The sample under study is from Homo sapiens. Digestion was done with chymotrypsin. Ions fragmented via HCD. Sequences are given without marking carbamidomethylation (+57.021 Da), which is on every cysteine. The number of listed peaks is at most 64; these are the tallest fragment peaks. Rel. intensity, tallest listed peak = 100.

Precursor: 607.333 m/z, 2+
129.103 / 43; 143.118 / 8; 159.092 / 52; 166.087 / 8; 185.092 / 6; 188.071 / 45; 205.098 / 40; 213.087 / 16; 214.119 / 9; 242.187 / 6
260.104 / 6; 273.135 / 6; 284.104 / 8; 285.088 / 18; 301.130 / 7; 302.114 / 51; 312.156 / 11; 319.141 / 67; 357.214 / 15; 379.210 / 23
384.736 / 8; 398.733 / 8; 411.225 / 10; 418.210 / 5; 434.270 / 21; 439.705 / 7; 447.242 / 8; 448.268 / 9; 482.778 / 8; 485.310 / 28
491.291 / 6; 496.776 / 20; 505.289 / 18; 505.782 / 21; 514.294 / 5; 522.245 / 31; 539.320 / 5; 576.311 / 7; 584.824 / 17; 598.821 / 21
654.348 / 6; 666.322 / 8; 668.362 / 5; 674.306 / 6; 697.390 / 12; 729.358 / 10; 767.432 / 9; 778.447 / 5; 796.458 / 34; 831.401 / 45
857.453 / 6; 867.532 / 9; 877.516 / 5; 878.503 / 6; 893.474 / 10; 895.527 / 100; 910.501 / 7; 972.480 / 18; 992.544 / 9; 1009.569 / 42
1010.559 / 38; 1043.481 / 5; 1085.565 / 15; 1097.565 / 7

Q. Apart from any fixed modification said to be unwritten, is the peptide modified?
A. No, none to report.

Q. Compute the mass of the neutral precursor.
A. With 1.00728 as the proton mass, (m/z − 1.00728) × 2 = 1212.651 Da.

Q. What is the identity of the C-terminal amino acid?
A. W (tryptophan).

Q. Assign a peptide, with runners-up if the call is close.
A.
* KLDKPDVVNW | 0.99

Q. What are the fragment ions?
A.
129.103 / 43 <n/a>; 143.118 / 8 <n/a>; 159.092 / 52 <immonium W>; 166.087 / 8 <n/a>; 185.092 / 6 <int PD-CO>; 188.071 / 45 <n/a>; 205.098 / 40 <y1>; 213.087 / 16 <int PD>; 214.119 / 9 <int VN>; 242.187 / 6 <b2>
260.104 / 6 <n/a>; 273.135 / 6 <n/a>; 284.104 / 8 <n/a>; 285.088 / 18 <n/a>; 301.130 / 7 <y2-H2O>; 302.114 / 51 <y2-NH3>; 312.156 / 11 <int PDV>; 319.141 / 67 <y2>; 357.214 / 15 <b3>; 379.210 / 23 <n/a>
384.736 / 8 <n/a>; 398.733 / 8 <b7²⁺>; 411.225 / 10 <int PDVV>; 418.210 / 5 <y3>; 434.270 / 21 <n/a>; 439.705 / 7 <n/a>; 447.242 / 8 <n/a>; 448.268 / 9 <b8²⁺>; 482.778 / 8 <n/a>; 485.310 / 28 <b4>
491.291 / 6 <n/a>; 496.776 / 20 <b9-NH3²⁺>; 505.289 / 18 <b9²⁺>; 505.782 / 21 <n/a>; 514.294 / 5 <n/a>; 522.245 / 31 <n/a>; 539.320 / 5 <n/a>; 576.311 / 7 <n/a>; 584.824 / 17 <n/a>; 598.821 / 21 <p-NH3²⁺>
654.348 / 6 <n/a>; 666.322 / 8 <n/a>; 668.362 / 5 <n/a>; 674.306 / 6 <n/a>; 697.390 / 12 <b6>; 729.358 / 10 <y6>; 767.432 / 9 <n/a>; 778.447 / 5 <b7-H2O>; 796.458 / 34 <b7>; 831.401 / 45 <n/a>
857.453 / 6 <y7>; 867.532 / 9 <a8>; 877.516 / 5 <b8-H2O>; 878.503 / 6 <b8-NH3>; 893.474 / 10 <n/a>; 895.527 / 100 <b8>; 910.501 / 7 <n/a>; 972.480 / 18 <y8>; 992.544 / 9 <b9-NH3>; 1009.569 / 42 <b9>
1010.559 / 38 <n/a>; 1043.481 / 5 <n/a>; 1085.565 / 15 <y9>; 1097.565 / 7 <n/a>